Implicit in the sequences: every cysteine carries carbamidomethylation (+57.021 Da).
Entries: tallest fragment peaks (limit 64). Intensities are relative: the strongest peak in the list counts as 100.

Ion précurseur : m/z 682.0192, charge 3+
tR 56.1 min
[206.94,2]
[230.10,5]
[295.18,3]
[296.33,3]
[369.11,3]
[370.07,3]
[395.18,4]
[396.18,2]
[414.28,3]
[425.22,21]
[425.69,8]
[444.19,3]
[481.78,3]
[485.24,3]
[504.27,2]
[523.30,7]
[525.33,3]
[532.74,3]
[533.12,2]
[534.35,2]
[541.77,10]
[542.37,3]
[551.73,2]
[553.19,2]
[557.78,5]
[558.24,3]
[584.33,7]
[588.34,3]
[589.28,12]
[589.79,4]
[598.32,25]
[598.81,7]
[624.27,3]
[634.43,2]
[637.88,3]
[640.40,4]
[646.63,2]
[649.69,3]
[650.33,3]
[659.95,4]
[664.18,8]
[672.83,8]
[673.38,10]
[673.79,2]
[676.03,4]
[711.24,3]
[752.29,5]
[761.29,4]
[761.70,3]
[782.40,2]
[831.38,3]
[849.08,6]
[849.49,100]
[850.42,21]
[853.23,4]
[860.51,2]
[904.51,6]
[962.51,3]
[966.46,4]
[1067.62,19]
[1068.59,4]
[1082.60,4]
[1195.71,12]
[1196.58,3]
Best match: TKPNAANTAAAALPGATGAGYR
Assignment confidence: highly likely, 90%
Modifications: none
Formula: C87H142N28O29
Calculated mass: 2043.0498 Da
Matched intensity: 55%
Protein: Uncharacterized protein (AB1Y20_022241, A0AB34JFR7)
Precursor neutral mass: 2043.036 Da
Ion assignments: b2+ = 230.10, y3+ = 395.18, y9++ = 425.22, y5+ = 523.30, b12++ = 541.77, y13++ = 588.34, b13-H2O++ = 589.28, b13++ = 598.32, y6+ = 624.27, y8+ = 752.29, y9-H2O+ = 831.38, y9+ = 849.49, y9+ M+1 = 850.42, y10+ = 962.51, b12+ = 1082.60, b13+ = 1195.71, b13+ M+1 = 1196.58

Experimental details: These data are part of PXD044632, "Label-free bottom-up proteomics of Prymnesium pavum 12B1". Sample species: Prymnesium parvum. Sample conditions: strain: 12B1; material: lyophilized cell pellet; extract: tryptic peptides (urea/SDS lysate). Proteins were digested with trypsin. Acquisition: CID on Orbitrap Fusion. Fragment m/z values are accurate only to about 0.5.